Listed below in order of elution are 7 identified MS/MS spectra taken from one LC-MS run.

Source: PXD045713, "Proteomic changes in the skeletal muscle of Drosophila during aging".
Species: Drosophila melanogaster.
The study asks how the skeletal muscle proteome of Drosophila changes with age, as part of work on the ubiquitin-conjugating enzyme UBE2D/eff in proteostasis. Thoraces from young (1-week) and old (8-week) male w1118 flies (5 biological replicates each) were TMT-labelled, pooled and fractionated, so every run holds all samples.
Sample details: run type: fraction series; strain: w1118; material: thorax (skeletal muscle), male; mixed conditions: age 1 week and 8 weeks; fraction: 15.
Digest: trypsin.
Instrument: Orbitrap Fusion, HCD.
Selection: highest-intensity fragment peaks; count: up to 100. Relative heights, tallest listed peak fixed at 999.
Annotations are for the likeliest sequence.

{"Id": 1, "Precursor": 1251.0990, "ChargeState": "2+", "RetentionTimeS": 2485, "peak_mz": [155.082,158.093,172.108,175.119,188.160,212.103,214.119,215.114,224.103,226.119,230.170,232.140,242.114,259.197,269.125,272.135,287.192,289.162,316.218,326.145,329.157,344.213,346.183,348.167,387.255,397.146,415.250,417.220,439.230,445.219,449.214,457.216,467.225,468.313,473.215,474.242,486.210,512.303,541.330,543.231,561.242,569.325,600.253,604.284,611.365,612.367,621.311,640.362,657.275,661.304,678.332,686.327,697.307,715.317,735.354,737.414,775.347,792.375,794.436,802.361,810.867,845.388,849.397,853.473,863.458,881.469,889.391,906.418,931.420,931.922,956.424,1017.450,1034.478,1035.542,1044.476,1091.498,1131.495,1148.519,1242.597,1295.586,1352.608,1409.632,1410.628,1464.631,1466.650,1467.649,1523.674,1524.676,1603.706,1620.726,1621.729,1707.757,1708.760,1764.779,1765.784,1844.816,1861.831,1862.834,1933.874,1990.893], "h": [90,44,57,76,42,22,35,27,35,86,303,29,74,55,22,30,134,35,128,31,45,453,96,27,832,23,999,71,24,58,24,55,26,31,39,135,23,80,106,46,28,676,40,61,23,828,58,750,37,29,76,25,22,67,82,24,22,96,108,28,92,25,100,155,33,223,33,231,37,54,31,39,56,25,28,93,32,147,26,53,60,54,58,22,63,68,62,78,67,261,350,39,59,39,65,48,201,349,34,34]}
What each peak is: 175.12 y1, 232.14 y2, 289.16 y3, 346.18 y4, 417.22 y5, 474.24 y6, 621.31 y7, 678.33 y8, 735.35 y9, 792.38 y10, 849.40 y11, 906.42 y12, 1034.48 y13, 1091.50 y14, 1148.52 y15, 1295.59 y16, 1352.61 y17, 1409.63 y18, 1466.65 y19, 1523.67 y20, 1620.73 y21, 810.87 y21^2+, 1707.76 y22, 1764.78 y23, 1861.83 y24, 931.42 y24^2+, 287.19 b1, 344.21 b2, 415.25 b3, 512.30 b4, 569.33 b5, 640.36 b6, 737.41 b7, 794.44 b8, 881.47 b9, 1035.54 b11, 158.09 y1-17, 215.11 y2-17, 272.14 y3-17, 329.16 y4-17, 457.22 y6-17, 604.28 y7-17, 661.30 y8-17, 775.35 y10-17, 889.39 y12-17, 1017.45 y13-17, 1131.50 y15-17, 1603.71 y21-17, 802.36 y21-17^2+, 1844.82 y24-17, 863.46 b9-18, 259.20 a1, 316.22 a2, 387.26 a3, 541.33 a5, 612.37 a6, 853.47 a9, 155.08 internal-PG, 212.10 internal-PGG, 224.10 internal-PGS-18, 226.12 internal-GAP, 242.11 internal-PGS, 269.13 internal-PGGG, 326.15 internal-PGGGG, 467.23 internal-PGAPGS, 473.22 internal-PGGGGF, 230.17 whole tag, 931.92 y24^2+ M+1, 1410.63 y18 M+1, 1467.65 y19 M+1, 1524.68 y20 M+1, 1621.73 y21 M+1, 1708.76 y22 M+1, 1765.78 y23 M+1, 1862.83 y24 M+1
Interpretation: (tmt)-GGAPGAPGSPGGGGFGGQGGGGGFGAGGGR (secure)

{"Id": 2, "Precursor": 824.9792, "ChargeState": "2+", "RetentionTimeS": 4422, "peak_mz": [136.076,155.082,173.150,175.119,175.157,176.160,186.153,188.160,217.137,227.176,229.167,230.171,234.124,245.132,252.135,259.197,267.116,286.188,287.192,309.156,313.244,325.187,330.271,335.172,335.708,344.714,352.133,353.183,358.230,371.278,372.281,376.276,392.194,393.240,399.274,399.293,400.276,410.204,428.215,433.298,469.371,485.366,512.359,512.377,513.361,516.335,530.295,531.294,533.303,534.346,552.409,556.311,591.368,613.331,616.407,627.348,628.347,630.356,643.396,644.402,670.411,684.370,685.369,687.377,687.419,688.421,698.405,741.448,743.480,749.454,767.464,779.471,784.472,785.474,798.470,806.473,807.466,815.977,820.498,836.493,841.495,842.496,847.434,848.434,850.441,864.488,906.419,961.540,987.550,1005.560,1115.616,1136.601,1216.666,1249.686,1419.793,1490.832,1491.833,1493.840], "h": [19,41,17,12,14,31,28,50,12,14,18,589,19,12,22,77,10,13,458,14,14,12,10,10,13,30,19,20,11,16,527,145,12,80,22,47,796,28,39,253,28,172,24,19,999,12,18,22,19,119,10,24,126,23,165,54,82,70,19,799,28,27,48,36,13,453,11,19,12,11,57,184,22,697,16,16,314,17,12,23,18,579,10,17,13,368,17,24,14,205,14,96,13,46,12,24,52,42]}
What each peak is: 376.28 y1, 433.30 y2, 534.35 y3, 591.37 y4, 688.42 y5, 785.47 y6, 393.24 y6^2+, 842.50 y7, 1005.56 y8, 1136.60 y9, 1249.69 y10, 287.19 b1, 400.28 b2, 513.36 b3, 644.40 b4, 807.47 b5, 864.49 b6, 961.54 b7, 1115.62 b9, 1216.67 b10, 516.34 y3-18, 670.41 y5-18, 767.46 y6-18, 987.55 y8-18, 259.20 a1, 372.28 a2, 485.37 a3, 616.41 a4, 779.47 a5, 836.49 a6, 815.98 parent-18^2+, 155.08 internal-GP, 217.14 internal-LM-28, 227.18 internal-IL, 245.13 internal-LM, 252.14 internal-GPP, 309.16 internal-GPPG, 352.13 internal-MYG, 353.18 internal-PPGT, 410.20 internal-PPGTG, 136.08 Imm-Y, 230.17 whole tag
Interpretation: (tmt)-GILMYGPPGTGK(tmt) (secure)

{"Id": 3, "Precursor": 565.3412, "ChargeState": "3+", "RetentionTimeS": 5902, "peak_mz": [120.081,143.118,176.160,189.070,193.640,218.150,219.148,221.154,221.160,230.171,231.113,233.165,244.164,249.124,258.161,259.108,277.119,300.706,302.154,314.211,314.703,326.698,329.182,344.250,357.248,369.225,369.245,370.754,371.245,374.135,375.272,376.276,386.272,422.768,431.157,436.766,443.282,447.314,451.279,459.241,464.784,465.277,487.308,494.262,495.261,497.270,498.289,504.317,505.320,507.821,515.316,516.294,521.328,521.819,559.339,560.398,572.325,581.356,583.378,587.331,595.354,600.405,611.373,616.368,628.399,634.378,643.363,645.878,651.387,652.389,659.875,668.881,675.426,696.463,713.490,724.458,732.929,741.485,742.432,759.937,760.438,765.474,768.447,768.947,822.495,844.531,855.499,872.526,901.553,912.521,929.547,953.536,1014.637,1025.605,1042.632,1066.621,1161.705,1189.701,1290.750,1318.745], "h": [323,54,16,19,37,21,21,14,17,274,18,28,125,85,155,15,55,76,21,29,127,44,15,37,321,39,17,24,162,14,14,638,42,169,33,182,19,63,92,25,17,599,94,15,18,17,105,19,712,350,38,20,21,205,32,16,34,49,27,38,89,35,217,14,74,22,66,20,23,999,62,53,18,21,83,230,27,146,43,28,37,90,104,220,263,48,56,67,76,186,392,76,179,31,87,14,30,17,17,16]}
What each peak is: 376.28 y1, 505.32 y2, 652.39 y3, 326.70 y3^2+, 765.47 y4, 822.50 y5, 953.54 y6, 1066.62 y7, 386.27 b1, 193.64 b1^2+, 515.32 b2, 258.16 b2^2+, 628.40 b3, 314.70 b3^2+, 741.49 b4, 371.25 b4^2+, 872.53 b5, 436.77 b5^2+, 929.55 b6, 465.28 b6^2+, 1042.63 b7, 521.82 b7^2+, 1189.70 b8, 595.35 b8^2+, 1318.75 b9, 659.88 b9^2+, 487.31 y2-18, 634.38 y3-18, 581.36 y8-18^2+, 645.88 y9-18^2+, 498.29 b2-17, 611.37 b3-17, 724.46 b4-17, 855.50 b5-17, 912.52 b6-17, 1025.61 b7-17, 600.41 a3, 713.49 a4, 844.53 a5, 901.55 a6, 1014.64 a7, 1161.71 a8, 1290.75 a9, 559.34 parent-18^3+, 189.07 internal-MG, 249.12 internal-FE-28, 259.11 internal-FE-18, 277.12 internal-FE, 302.15 internal-LMG, 120.08 Imm-F, 230.17 whole tag
Interpretation: (tmt)-RELLMGIFEK(tmt) (secure)

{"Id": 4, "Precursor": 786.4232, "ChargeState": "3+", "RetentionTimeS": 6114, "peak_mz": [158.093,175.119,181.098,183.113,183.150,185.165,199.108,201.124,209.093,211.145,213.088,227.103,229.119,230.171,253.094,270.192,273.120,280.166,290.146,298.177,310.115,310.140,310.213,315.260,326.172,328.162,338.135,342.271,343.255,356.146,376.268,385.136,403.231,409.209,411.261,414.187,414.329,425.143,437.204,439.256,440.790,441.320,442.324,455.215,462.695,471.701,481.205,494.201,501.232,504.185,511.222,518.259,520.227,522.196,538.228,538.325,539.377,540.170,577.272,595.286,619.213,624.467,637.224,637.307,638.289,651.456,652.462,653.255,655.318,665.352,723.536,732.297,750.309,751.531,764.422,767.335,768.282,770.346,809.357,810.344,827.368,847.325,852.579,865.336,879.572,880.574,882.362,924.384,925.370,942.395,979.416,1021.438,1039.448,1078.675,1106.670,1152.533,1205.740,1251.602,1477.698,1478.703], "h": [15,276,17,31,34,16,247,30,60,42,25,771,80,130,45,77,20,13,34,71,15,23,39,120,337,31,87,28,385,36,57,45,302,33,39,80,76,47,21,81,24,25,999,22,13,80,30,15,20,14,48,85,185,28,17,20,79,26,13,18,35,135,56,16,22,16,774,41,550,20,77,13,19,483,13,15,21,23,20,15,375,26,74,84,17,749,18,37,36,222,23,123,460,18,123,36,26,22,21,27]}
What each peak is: 175.12 y1, 290.15 y2, 403.23 y3, 518.26 y4, 655.32 y5, 328.16 y5^2+, 770.35 y6, 827.37 y7, 414.19 y7^2+, 942.40 y8, 471.70 y8^2+, 1039.45 y9, 520.23 y9^2+, 1152.53 y10, 1251.60 y11, 1477.70 y13, 343.26 b1, 442.32 b2, 539.38 b3, 652.46 b4, 751.53 b5, 880.57 b6, 1106.67 b8, 1205.74 b9, 158.09 y1-17, 273.12 y2-17, 501.23 y4-17, 637.31 y5-18, 638.29 y5-17, 809.36 y7-18, 810.34 y7-17, 924.38 y8-18, 925.37 y8-17, 462.70 y8-18^2+, 1021.44 y9-18, 511.22 y9-18^2+, 315.26 a1, 414.33 a2, 624.47 a4, 723.54 a5, 852.58 a6, 1078.68 a8, 183.15 internal-PI-28, 199.11 internal-EP-28, 201.12 internal-VE-28, 209.09 internal-EP-18, 211.15 internal-PI, 213.09 internal-PD, 227.10 internal-EP, 229.12 internal-VE, 253.09 internal-DH, 310.12 internal-GDH, 310.21 internal-VPI, 326.17 internal-VEP, 338.14 internal-EPE-18, 356.15 internal-EPE, 385.14 internal-PDGD, 425.14 internal-DGDH, 439.26 internal-PIVE, 455.22 internal-VEPE, 481.21 internal-DHDL, 522.20 internal-PDGDH, 637.22 internal-PDGDHD, 665.35 internal-PIVEPE, 230.17 whole tag, 1478.70 y13 M+1
Interpretation: (tmt)-IVPIVEPEVLPDGDHDLDR (secure)

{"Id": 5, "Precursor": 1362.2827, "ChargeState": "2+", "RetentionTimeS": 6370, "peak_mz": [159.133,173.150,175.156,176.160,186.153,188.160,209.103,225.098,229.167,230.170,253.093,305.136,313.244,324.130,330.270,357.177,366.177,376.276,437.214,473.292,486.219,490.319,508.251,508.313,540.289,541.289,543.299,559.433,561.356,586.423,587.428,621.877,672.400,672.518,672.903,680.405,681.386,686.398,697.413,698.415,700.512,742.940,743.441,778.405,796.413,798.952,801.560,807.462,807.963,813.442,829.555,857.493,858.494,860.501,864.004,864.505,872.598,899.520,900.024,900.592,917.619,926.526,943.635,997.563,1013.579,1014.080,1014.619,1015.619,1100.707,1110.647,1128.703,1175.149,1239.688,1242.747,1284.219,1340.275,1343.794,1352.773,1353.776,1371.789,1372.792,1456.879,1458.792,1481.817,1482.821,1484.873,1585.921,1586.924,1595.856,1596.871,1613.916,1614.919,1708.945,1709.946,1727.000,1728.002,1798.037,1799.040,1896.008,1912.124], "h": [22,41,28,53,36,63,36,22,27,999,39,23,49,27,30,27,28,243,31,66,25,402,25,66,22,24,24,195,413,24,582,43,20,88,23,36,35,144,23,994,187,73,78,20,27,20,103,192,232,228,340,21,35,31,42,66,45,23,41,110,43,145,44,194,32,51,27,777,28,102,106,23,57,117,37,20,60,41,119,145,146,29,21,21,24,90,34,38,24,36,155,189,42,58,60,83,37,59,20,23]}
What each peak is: 376.28 y1, 490.32 y2, 561.36 y3, 698.42 y4, 813.44 y5, 926.53 y6, 997.56 y7, 1110.65 y8, 1239.69 y9, 1352.77 y10, 1481.82 y11, 1595.86 y12, 1708.95 y13, 587.43 b1, 700.51 b2, 829.56 b3, 900.59 b4, 1015.62 b5, 1128.70 b6, 1242.75 b7, 1371.79 b8, 1484.87 b9, 742.94 b9^2+, 1613.92 b10, 807.46 b10^2+, 1727.00 b11, 864.00 b11^2+, 1798.04 b12, 899.52 b12^2+, 1013.58 b14^2+, 473.29 y2-17, 680.41 y4-18, 681.39 y4-17, 796.41 y5-17, 798.95 b10-17^2+, 559.43 a1, 672.52 a2, 801.56 a3, 872.60 a4, 1100.71 a6, 1343.79 a8, 1456.88 a9, 1585.92 a10, 1353.78 parent-17^2+, 209.10 internal-HA, 225.10 internal-DH-28, 253.09 internal-DH, 324.13 internal-DHA, 357.18 internal-INE, 366.18 internal-LDH, 437.21 internal-ALDH, 486.22 internal-NELE, 230.17 whole tag, 743.44 b9^2+ M+1, 807.96 b10^2+ M+1, 864.51 b11^2+ M+1, 900.02 b12^2+ M+1, 1014.08 b14^2+ M+1, 1372.79 b8 M+1, 1482.82 y11 M+1, 1586.92 a10 M+1, 1596.87 y12 M+1, 1614.92 b10 M+1, 1709.95 y13 M+1, 1728.00 b11 M+1, 1799.04 b12 M+1
Interpretation: (tmt)-K(tmt)LEADINELEIALDHANK(tmt) (secure)

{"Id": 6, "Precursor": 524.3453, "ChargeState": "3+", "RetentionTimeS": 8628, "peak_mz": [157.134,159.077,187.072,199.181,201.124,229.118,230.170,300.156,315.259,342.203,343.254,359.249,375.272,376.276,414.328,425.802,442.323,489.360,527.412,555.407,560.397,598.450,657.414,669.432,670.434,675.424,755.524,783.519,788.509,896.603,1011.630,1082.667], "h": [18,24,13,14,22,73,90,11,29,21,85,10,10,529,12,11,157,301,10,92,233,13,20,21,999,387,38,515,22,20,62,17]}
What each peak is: 376.28 y1, 489.36 y2, 560.40 y3, 675.42 y4, 788.51 y5, 343.25 b1, 442.32 b2, 555.41 b3, 670.43 b4, 783.52 b5, 896.60 b6, 1011.63 b7, 1082.67 b8, 359.25 y1-17, 657.41 y4-18, 315.26 a1, 414.33 a2, 527.41 a3, 755.52 a5, 159.08 internal-DA-28, 187.07 internal-DA, 201.12 internal-ID-28, 229.12 internal-ID, 300.16 internal-IDA, 342.20 internal-IDL, 230.17 whole tag
Interpretation: (tmt)-IVIDLIDAIK(tmt) (secure)

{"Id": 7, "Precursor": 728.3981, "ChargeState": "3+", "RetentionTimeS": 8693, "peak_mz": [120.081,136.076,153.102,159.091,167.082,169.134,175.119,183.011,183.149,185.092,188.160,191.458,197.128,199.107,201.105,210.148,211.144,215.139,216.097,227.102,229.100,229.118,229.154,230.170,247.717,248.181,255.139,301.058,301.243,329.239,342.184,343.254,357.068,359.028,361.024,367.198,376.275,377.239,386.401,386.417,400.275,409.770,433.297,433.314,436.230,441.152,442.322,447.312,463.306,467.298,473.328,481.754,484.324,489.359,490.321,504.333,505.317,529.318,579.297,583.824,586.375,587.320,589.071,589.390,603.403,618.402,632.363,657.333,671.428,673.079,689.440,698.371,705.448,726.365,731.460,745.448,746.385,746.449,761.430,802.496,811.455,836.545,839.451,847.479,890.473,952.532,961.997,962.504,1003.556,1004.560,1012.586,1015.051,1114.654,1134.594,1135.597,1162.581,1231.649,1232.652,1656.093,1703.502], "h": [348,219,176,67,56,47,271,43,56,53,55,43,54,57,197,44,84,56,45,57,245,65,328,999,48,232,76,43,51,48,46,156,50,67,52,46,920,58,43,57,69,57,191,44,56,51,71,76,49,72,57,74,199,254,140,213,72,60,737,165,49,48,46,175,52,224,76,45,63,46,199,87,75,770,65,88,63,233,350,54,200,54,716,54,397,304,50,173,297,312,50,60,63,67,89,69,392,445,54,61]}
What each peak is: 175.12 y1, 484.32 y4, 761.43 y6, 890.47 y7, 1003.56 y8, 1134.59 y9, 1231.65 y10, 377.24 b1, 579.30 b3, 726.37 b4, 839.45 b5, 952.53 b6, 467.30 y4-17, 698.37 a4, 811.46 a5, 342.18 internal-LPM, 120.08 Imm-F, 136.08 Imm-Y, 230.17 whole tag, 1004.56 y8 M+1, 1135.60 y9 M+1, 1232.65 y10 M+1
Interpretation: (tmt)-FSDFLLPMLEYNPVIR (secure)